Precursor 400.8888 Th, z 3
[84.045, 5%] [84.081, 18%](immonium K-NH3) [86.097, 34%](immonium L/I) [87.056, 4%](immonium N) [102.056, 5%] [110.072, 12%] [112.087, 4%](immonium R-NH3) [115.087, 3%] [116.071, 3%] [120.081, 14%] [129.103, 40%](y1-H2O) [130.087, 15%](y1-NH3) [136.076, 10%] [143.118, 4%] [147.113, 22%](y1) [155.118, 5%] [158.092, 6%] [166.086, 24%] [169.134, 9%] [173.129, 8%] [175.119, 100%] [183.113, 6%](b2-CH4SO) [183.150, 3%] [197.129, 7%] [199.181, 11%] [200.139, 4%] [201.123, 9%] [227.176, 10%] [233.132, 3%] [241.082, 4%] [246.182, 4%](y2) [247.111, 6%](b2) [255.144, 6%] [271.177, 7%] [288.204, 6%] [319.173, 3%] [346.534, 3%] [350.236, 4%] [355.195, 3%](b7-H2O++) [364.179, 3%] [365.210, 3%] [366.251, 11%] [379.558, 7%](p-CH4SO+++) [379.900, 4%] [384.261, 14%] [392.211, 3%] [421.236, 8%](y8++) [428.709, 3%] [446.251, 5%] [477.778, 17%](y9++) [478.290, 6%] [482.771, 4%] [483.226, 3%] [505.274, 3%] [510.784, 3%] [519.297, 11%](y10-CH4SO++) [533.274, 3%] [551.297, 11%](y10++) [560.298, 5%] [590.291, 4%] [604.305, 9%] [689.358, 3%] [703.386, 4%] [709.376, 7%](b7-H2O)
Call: VM[+15.9949]LGRPGNNVK - confident
Modified residues: oxidation on M2 | Monoisotopic mass: 1199.6445 Da | Explained intensity: 36% | Protein: Obg-like ATPase 1 (OLA1, D8LSE9) | Position in protein: 15-25 | Residues whose order the peaks leave open: G4-N9

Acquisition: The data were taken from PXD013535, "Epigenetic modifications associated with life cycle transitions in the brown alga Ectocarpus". Sample organism: Ectocarpus siliculosus. Digestion protease: trypsin. Mass spectrometer: Q Exactive HF-X. Fragmentation method: HCD.